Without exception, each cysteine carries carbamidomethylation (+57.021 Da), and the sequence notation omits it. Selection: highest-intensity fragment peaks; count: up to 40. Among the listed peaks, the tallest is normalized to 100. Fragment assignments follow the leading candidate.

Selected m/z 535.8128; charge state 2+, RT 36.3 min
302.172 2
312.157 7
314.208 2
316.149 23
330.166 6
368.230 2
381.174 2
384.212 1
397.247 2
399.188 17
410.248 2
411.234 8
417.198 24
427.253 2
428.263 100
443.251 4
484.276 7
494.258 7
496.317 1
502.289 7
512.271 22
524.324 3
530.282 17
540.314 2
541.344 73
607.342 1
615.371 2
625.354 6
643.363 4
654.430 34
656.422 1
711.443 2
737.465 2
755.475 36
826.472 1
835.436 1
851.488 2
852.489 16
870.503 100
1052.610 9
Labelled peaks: 312.16 is internal IDT-H2O; 316.15 is b3; 330.17 is internal IDT; 399.19 is b4-H2O; 410.25 is y4-H2O; 411.23 is y4-NH3; 417.20 is b4; 428.26 is y4; 443.25 is internal IDTL; 502.29 is a5; 512.27 is b5-H2O; 524.32 is y5-NH3; 530.28 is b5; 541.34 is y5; 615.37 is a6; 625.35 is b6-H2O; 643.36 is b6; 654.43 is y6; 737.47 is y7-H2O; 755.48 is y7; 852.49 is y8-H2O; 870.50 is y8
Peptide: SIDTLIPVGR (near certain, 99%)
Molecular formula: C47H83N13O15 | Mass error: -2.0 ppm | Bonds covered: 5 of 9 | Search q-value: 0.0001 | Protein: ATP synthase subunit alpha (atpA, B8H5I2) | Neutral mass: 1069.611 Da | Stretches of unproven order: S1-I2, P7-R10

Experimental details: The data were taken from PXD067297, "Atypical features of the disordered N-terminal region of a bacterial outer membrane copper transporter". The biological source of the sample is Caulobacter vibrioides NA1000. Sample details: strain: NA1000; medium: PYE. Proteins were digested with trypsin. The data come from timsTOF Pro.